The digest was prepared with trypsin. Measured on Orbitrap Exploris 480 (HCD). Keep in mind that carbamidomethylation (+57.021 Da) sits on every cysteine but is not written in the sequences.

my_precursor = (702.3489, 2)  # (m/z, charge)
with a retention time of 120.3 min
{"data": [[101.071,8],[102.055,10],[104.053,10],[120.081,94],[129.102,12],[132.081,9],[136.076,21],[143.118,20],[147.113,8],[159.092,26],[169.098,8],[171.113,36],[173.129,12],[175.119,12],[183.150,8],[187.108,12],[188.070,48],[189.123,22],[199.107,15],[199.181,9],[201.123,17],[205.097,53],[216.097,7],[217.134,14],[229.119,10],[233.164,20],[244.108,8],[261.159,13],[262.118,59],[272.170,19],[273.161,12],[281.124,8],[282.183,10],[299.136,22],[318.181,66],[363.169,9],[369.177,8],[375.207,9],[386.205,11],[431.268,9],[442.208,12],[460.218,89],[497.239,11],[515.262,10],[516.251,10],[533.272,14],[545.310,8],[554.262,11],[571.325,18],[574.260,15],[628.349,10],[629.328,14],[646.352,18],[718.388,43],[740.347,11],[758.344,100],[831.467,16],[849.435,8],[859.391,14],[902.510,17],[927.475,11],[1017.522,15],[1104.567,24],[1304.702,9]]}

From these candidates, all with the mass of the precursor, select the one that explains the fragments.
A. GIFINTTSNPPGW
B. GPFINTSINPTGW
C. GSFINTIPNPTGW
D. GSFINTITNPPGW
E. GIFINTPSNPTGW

Final answer: E, GIFINTPSNPTGW. b and y ions matched in the spectrum: 9 for A, 5 for B, 5 for C, 2 for D and 12 for E.

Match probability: 95%
Close rivals: GLFINTPSNPTGW (confidence 5%)
What each peak is, assuming the first: 758.34 [y7], 120.08 [F immonium], 460.22 [y4], 318.18 [b3], 262.12 [y2], 205.10 [y1], 171.11 [b2], 159.09 [W immonium], 299.14 [int PSN], 143.12 [a2], 233.16 [int IF-CO], 646.35 [b6], 574.26 [y5], 199.11 [int TP], 859.39 [y8], 629.33 [b6-NH3], 261.16 [int IF], 442.21 [y4-H2O], 628.35 [b6-H2O], 363.17 [y3], 431.27 [b4], 244.11 [y2-H2O], 281.12 [int PSN-H2O], 545.31 [b5], 216.10 [int NT]